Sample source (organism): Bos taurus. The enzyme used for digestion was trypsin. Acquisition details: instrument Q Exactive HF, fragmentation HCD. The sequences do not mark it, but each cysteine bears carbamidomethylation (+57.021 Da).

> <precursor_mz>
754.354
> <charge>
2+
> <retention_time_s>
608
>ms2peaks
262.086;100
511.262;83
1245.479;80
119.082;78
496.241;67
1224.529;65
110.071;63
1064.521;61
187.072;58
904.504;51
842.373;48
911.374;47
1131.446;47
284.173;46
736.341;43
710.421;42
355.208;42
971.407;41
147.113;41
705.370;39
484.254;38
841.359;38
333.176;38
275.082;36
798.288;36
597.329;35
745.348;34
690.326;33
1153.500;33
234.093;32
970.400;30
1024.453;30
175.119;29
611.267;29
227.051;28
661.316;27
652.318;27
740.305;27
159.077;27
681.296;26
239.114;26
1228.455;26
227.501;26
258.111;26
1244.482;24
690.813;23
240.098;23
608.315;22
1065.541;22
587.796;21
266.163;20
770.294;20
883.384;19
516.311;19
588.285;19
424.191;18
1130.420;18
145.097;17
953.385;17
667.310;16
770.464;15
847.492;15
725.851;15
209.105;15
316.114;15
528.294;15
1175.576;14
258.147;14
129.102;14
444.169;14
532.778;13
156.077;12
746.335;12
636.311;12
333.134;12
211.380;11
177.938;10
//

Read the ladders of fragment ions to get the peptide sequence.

Taking the precursor at m/z 754.354 with its charge of 2+, we get a neutral mass of 1506.693 Da.

y series | from C-terminus | start H2O + H+ (19.018):
y1 147.113: +128.095 = K
y2 284.173: +137.060 = H
y3 355.208: +71.035 = A
y4 484.254: +129.046 = E
y5 597.329: +113.075 = L/I
y6 710.421: +113.092 = L/I
y7 847.492: +137.071 = H
y8 904.504: +57.012 = G
y9 1064.521: +160.017 = C(+57.02)
Delta mass, final y ion to intact peptide (MH+): 443.18 = unidentified residues

b series, read from the N-terminus, beginning at a proton (1.007):
b(n) 187.072: +186.065 = a mass that would fit W, or A + D, or E + G
b(n) 316.114: +129.042 = E
b(n) 444.169: +128.055 = Q
b(n) 798.288: +354.119 = unidentified residues
b(n) 911.374: +113.086 = L/I
b(n) 1024.453: +113.079 = L/I
b(n) 1153.500: +129.047 = E
b(n) 1224.529: +71.029 = A
What remains between the final b ion and the whole peptide (MH+, less water)? 265.16 = a mass that would fit H + K

From these steps alone: [186.065]EQCGHLLEAHK. Mass does not tell L from I, so L stands for either.

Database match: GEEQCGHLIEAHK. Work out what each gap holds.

GE weighs 186.064, for the gap of 186.065.
The whole peptide comes to 1506.689 Da, against 1506.693 measured.

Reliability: very high, 99%
Fragment matches: 110.071 [immonium H], 129.102 [y1-18], 147.113 [y1], 159.077 [a2], 187.072 [b2], 266.163 [y2-18], 284.173 [y2], 316.114 [b3], 355.208 [y3], 444.169 [b4], 484.254 [y4], 532.778 [y9^2+], 587.796 [y10-18^2+], 588.285 [y10-17^2+], 597.329 [y5], 652.318 [y11-18^2+], 661.316 [y11^2+], 681.296 [b12^2+], 710.421 [y6], 725.851 [y12^2+], 745.348 [precursor-18^2+], 770.294 [a7], 798.288 [b7], 847.492 [y7], 904.504 [y8], 911.374 [b8], 1024.453 [b9], 1064.521 [y9], 1153.500 [b10], 1175.576 [y10-17], 1224.529 [b11]
Another precursor seems to contribute: TCNCETEDYGEK (2+, m/z 753.28): 262.086 [b2], 333.176 [y3], 496.241 [y4], 611.267 [y5], 841.359 [y7], 970.400 [y8], 1244.482 [y10]